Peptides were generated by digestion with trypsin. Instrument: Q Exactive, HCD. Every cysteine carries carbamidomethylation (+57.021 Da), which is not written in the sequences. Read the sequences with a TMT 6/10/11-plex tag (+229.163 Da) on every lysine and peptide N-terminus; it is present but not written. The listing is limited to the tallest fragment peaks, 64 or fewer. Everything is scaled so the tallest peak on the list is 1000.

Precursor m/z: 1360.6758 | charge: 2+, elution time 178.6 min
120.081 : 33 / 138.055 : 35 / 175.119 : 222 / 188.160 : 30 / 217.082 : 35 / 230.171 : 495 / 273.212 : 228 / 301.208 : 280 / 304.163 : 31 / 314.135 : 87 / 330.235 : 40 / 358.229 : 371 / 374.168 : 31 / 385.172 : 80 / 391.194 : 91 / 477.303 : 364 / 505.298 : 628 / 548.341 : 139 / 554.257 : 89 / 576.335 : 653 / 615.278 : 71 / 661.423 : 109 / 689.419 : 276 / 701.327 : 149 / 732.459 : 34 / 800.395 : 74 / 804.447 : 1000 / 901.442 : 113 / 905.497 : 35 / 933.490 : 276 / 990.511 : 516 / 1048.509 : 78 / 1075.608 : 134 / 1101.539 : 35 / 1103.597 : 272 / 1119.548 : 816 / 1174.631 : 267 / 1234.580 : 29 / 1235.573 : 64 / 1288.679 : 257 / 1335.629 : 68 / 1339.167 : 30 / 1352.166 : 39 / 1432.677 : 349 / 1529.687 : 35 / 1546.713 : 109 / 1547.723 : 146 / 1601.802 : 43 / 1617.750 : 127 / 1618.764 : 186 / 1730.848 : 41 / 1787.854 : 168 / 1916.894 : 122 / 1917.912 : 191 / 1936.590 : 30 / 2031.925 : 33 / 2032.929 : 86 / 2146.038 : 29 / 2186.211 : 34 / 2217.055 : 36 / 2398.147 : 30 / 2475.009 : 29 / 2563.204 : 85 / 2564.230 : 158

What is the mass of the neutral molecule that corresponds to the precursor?
The neutral mass is 2719.337 Da, from (m/z − 1.00728) × 2.

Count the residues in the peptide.
It has 23 residues.

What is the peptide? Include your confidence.
1) AGFALDEGIANPTDAFTVFYSER (firm)

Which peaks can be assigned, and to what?
120.081 imm(F); 175.119 y1; 217.082 internal-TD; 230.171 tag ion; 273.212 a1; 301.208 b1; 304.163 y2; 314.135 internal-PTD; 330.235 a2; 358.229 b2; 374.168 y3-NH3; 385.172 internal-PTDA; 391.194 y3; 477.303 a3; 505.298 b3; 548.341 a4; 554.257 y4; 576.335 b4; 661.423 a5; 689.419 b5; 701.327 y5; 800.395 y6; 804.447 b6; 901.442 y7; 905.497 a7; 933.490 b7; 990.511 b8; 1048.509 y8; 1101.539 y9-H2O; 1103.597 b9; 1119.548 y9; 1174.631 b10; 1234.580 y10; 1288.679 b11; 1335.629 y11; 1352.166 p-NH3++; 1432.677 y12; 1529.687 y13-NH3; 1546.713 y13; 1547.723 y13 iso1; 1601.802 b14; 1617.750 y14; 1618.764 y14 iso1; 1730.848 y15; 1787.854 y16; 1916.894 y17; 1917.912 y17 iso1; 2031.925 y18

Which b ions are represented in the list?
b1, b2, b3, b4, b5, b6, b7, b8, b9, b10, b11 and b14.